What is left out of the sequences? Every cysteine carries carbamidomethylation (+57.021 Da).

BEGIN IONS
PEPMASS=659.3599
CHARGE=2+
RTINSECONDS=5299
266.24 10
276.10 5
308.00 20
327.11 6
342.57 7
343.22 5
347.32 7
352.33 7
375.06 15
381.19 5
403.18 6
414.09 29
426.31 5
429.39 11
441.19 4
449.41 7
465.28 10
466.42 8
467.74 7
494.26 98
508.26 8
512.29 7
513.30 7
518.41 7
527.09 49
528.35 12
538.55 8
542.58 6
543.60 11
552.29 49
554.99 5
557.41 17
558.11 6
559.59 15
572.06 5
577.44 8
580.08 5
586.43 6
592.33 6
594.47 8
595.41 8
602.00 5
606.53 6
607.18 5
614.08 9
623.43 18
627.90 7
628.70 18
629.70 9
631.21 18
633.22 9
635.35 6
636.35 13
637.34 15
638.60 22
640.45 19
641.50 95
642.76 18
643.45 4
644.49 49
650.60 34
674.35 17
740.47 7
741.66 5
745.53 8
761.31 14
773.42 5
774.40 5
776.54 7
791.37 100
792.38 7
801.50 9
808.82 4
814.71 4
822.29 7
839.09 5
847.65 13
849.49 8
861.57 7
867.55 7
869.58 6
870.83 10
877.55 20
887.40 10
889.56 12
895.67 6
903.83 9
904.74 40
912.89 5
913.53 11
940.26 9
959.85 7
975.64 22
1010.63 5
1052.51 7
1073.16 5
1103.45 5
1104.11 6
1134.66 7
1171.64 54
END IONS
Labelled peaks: 266.24: y2 +LK(+6) | 429.39: y3 +Y | 557.41: y4 +Q | 644.49: y5 +S | 791.37: y6 +F | 904.74: y7 +I | 975.64: y8 +A | 552.29: y9++ +Q | 343.22: b3 +DVQ | 414.09: b4 +A | 527.09: b5 +I | 674.35: b6 +F | 761.31: b7 +S | 889.56: b8 +Q | 1052.51: b9 +Y | 773.42: y6-H2O | 774.40: y6-NH3 | 887.40: y7-NH3 | 650.60: p-H2O++ | 792.38: y6 iso1
Potential peptides: {"DVQAIFSQYLK(+6)": "almost certain, 99%"}
Molecular formula: C55[13C]6H94N14O18
Calculated mass: 1316.7072 Da
Mass error: -1.5 ppm
Matched intensity: 35%
Backbone bonds with an ion: 8 of 10
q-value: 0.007
Protein: Regulatory protein ADR1 (ADR1, P07248)
Protein positions: 519-529
Species: Saccharomyces cerevisiae
Residues the ladder does not order: D1-V2, L10-K11

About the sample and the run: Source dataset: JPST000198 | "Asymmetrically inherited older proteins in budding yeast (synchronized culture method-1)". Sample organism: Saccharomyces cerevisiae. Sample conditions: material: mother cells; treatment: alpha-factor synchronization; time: one cell cycle after G1 release; fraction: fraction 10. Proteins were subjected to digestion with trypsin. MS instrument: LTQ Orbitrap. Fragment m/z values are accurate only to about 0.5.